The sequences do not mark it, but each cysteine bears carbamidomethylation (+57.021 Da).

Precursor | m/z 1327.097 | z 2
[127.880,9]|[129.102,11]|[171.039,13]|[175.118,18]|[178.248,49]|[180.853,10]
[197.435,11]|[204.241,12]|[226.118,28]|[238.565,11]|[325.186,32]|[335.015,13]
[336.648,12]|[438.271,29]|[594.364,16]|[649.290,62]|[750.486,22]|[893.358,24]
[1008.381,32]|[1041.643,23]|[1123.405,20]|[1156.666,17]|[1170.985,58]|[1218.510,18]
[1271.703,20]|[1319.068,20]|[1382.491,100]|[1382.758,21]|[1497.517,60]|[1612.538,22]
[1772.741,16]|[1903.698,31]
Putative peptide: AKLPQVIYKDN[Deamidated]SGDDDEDSGNSER, high
PTMs: deamidation on N11
Calculated mass: 2652.1787 Da
Backbone bonds with an ion: 10 of 23
Measured neutral mass: 2652.179 Da
Order taken from the database: A1-L3, P4-I7, Y8-K9, S12-D14, E17-D18, S19-E23
Peak labels: 175.118 = y1, 226.118 = internal-PQ, 325.186 = internal-PQV, 438.271 = internal-LPQV, 649.290 = y6, 750.486 = b7, 893.358 = y8, 1008.381 = y9, 1041.643 = b9, 1123.405 = y10, 1156.666 = b10, 1170.985 = y21^2+, 1218.510 = y22-H2O^2+, 1271.703 = b11, 1382.491 = y13, 1497.517 = y14, 1612.538 = y15, 1903.698 = y17

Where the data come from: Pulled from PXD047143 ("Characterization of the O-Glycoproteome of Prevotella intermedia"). The sample is from Prevotella intermedia ATCC 25611 = DSM 20706. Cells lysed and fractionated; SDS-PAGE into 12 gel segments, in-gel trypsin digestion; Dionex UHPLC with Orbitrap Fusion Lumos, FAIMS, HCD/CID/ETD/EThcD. Sample conditions: strain: ATCC 25611. Proteolysis: trypsin. The mass spectrometer used for acquisition was Orbitrap Fusion Lumos.